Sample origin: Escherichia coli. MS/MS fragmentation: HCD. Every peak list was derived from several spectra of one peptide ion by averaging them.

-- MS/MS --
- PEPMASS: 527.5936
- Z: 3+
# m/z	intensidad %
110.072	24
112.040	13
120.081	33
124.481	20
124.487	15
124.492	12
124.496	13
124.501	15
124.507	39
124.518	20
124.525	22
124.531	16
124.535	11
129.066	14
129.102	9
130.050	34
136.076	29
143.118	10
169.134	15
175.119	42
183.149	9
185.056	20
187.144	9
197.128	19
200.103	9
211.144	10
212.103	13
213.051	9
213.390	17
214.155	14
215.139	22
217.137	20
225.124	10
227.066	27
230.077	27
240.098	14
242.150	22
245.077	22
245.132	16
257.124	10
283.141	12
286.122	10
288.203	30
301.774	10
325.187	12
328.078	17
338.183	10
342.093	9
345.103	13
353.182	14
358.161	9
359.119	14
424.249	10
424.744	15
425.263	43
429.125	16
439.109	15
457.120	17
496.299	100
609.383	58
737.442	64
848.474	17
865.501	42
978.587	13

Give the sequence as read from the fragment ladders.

The precursor m/z of 527.5936 at charge 3+ translates to a neutral mass of 1579.759 Da.

Starting from water plus a proton (19.018), the y series reads from the C-terminus:
y1 175.119: +156.101 = R
y2 288.203: +113.084 = L/I
y3 425.263: +137.060 = H
y4 496.299: +71.036 = A
y5 609.383: +113.084 = L/I
y6 737.442: +128.059 = Q
y7 865.501: +128.059 = Q
y8 978.587: +113.086 = L/I
Remaining mass between the last y ion and MH+: 602.18 = a gap, left open

b ladder, starting at 1.007 for a proton, read from the N-terminus:
b1 130.050: +129.043 = perhaps E
b2 245.077: +115.027 = D
b3 359.119: +114.042 = N

Given the precursor mass, the b ion at 359.119 and the y ion at 978.587 break bonds that are 244.07 apart: a gap (could be D + E, in either order)

Reading, N- to C-terminus: <gap 129.043>DN<gap 244.07>LQQLAHLR (unresolved stretches are given as masses). L = Leu or Ile.

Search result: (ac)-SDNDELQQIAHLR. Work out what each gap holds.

129.043 Da is (ac)-S, whose residues add up to 129.043.
244.07 Da is DE, whose residues add up to 244.070.
Total: 1579.759 Da calculated, 1579.759 Da from the precursor.

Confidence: 0.99
Peak labels: y1 = 175.119, y2 = 288.203, y3 = 425.263, y4 = 496.299, y5 = 609.383, y6 = 737.442, y7 = 865.501, y8 = 978.587, b1 = 130.050, b2 = 245.077, b3 = 359.119, y7-17 = 848.474, y7-17^2 = 424.744, b2-18 = 227.066, b3-17 = 342.093, b4-17 = 457.120, internal LQ-28 = 214.155, internal DN = 230.077, internal LQ = 242.150, internal QQ = 257.124, internal DND = 345.103, internal DEL = 358.161, H immonium = 110.072